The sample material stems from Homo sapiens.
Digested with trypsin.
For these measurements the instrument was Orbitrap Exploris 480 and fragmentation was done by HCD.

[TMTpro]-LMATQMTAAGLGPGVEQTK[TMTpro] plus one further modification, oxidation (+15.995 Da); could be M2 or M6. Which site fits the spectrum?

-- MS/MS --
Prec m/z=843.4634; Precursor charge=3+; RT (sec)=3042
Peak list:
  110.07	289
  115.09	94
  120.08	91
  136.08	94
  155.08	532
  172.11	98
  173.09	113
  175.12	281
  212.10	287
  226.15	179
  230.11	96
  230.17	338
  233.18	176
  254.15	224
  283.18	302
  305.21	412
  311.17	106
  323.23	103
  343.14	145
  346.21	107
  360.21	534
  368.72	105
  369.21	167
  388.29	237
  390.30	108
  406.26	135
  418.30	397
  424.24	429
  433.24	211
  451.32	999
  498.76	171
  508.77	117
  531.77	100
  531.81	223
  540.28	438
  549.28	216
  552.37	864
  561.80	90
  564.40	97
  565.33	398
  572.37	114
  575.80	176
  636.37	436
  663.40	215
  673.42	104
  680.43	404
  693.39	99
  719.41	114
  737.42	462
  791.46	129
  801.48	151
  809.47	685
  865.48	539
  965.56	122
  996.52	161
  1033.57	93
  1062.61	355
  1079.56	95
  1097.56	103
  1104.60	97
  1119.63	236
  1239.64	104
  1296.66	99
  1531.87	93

Localized to M2: [TMTpro]-LM[Oxidation]ATQMTAAGLGPGVEQTK[TMTpro]. The site that agrees with b2 at 565.33, b4 at 737.42 and b5 at 865.48 is M2 and not M6.

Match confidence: 0.99
Interpreted peaks: [(155.08, "int. GP"), (173.09, "int. AT"), (212.10, "int. GPG"), (230.11, "int. TQ"), (254.15, "int. PGV"), (305.21, "tag ion"), (311.17, "int. GPGV"), (390.30, "a1"), (418.30, "b1"), (451.32, "y1"), (531.81, "y7²⁺"), (552.37, "y2"), (565.33, "b2"), (572.37, "b3-CH4SO"), (636.37, "b3"), (663.40, "y3-NH3"), (673.42, "b4-CH4SO"), (680.43, "y3"), (719.41, "b4-H2O"), (737.42, "b4"), (791.46, "y4-H2O"), (801.48, "b5-CH4SO"), (809.47, "y4"), (865.48, "b5"), (965.56, "y6"), (996.52, "b6"), (1033.57, "b7-CH4SO"), (1062.61, "y7"), (1079.56, "b7-H2O"), (1097.56, "b7"), (1104.60, "b8-CH4SO"), (1119.63, "y8"), (1239.64, "b9"), (1296.66, "b10")]